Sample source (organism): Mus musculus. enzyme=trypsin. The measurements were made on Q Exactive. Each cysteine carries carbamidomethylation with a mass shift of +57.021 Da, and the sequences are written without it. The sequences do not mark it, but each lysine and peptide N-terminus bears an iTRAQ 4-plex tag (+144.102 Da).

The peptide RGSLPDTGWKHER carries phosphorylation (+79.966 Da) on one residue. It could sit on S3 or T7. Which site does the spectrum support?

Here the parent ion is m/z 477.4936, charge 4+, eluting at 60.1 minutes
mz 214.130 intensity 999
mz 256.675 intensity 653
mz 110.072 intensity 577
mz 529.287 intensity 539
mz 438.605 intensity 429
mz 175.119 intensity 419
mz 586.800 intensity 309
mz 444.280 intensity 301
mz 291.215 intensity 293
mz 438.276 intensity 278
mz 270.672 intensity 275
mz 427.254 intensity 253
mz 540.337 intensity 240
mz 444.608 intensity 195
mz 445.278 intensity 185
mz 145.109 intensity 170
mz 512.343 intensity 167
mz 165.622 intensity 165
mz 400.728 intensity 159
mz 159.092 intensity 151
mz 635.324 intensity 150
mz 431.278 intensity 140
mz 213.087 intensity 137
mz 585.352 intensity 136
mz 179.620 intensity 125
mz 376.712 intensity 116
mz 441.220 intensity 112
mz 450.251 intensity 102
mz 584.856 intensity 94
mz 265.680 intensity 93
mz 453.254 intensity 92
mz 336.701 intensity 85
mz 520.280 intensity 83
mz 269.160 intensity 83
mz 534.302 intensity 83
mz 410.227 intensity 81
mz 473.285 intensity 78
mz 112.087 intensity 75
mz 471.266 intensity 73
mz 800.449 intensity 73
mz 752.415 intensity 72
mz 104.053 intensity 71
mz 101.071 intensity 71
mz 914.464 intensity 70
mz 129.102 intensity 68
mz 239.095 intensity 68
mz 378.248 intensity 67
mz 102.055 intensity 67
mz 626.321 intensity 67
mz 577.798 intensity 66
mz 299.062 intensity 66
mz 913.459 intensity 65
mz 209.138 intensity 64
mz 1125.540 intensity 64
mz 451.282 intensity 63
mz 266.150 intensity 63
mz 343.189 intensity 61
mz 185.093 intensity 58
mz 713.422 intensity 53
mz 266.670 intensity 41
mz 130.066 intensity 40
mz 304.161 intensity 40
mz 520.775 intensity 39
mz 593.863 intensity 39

The signal assigned to y7^2 at 529.287, y8^2 at 586.800 and y9^2 at 635.324 is compatible with S3 and not with T7. The site is S3, and the peptide is written RGS[Phospho]LPDTGWKHER.

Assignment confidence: 99%
Assignments:
- imm(E), 102.055
- imm(H), 110.072
- imm(R-NH3), 112.087
- whole tag, 145.109
- imm(W), 159.092
- y1, 175.119
- b2^2, 179.620
- PD-CO internal, 185.093
- PD internal, 213.087
- b3-H3PO4^2, 214.130
- b4-H3PO4^2, 270.672
- y2, 304.161
- b6-H3PO4^2, 376.712
- b3-H3PO4, 427.254
- y3, 441.220
- y5^2, 450.251
- y7-H2O^2, 520.280
- y7-NH3^2, 520.775
- y7^2, 529.287
- b4-H3PO4, 540.337
- y8-H2O^2, 577.798
- y8^2, 586.800
- y9-H2O^2, 626.321
- y9^2, 635.324
- y4, 713.422
- b6-H3PO4, 752.415